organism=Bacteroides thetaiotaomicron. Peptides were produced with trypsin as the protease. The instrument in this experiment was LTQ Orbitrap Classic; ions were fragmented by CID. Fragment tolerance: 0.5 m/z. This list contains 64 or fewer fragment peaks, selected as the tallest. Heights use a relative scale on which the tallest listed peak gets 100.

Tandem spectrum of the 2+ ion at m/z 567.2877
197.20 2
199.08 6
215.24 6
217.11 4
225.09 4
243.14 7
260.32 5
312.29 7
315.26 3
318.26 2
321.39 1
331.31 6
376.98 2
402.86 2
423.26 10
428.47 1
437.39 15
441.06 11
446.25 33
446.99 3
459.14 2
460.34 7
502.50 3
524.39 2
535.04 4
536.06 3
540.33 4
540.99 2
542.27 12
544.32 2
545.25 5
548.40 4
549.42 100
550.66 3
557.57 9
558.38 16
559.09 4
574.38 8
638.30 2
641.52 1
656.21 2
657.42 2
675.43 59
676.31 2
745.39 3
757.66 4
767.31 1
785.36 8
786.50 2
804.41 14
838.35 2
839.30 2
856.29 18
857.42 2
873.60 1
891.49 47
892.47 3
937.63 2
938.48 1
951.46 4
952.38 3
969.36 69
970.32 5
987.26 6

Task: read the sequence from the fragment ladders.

The 2+ precursor at m/z 567.2877 corresponds to a neutral mass of 1132.561 Da.

For the y series, read from the C-terminus and start from water plus a proton (19.018):
y2 260.32: +241.30 = a gap that could be K/Q + L/I
y3 331.31: +70.99 = A
y4 460.34: +129.03 = E
y5 574.38: +114.04 = N
y6 675.43: +101.05 = T
y7 804.41: +128.98 = E
y8 891.49: +87.08 = S
The last y ion falls 242.08 short of MH+, which corresponds to a gap that could be E + L/I, or K/Q + N

Result: [242.08 Da]SETNEA[241.30 Da], incomplete where a mass is shown.

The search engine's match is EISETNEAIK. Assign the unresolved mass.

- EI: calculated 242.127, observed 242.08
- IK: calculated 241.179, observed 241.30
Its calculated mass is 1132.561 Da, and the precursor gives 1132.561.

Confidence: 99%
Interpreted peaks:
* 215.24 = a2
* 225.09 = b2-H2O
* 243.14 = b2
* 260.32 = y2
* 312.29 = b3-H2O
* 331.31 = y3
* 402.86 = y7 2+
* 437.39 = y8-H2O 2+
* 446.25 = y8 2+
* 460.34 = y4
* 542.27 = b5-H2O
* 558.38 = parent-H2O 2+
* 574.38 = y5
* 675.43 = y6
* 676.31 = y6 iso1
* 785.36 = b7-H2O
* 804.41 = y7
* 856.29 = b8-H2O
* 891.49 = y8
* 892.47 = y8 iso1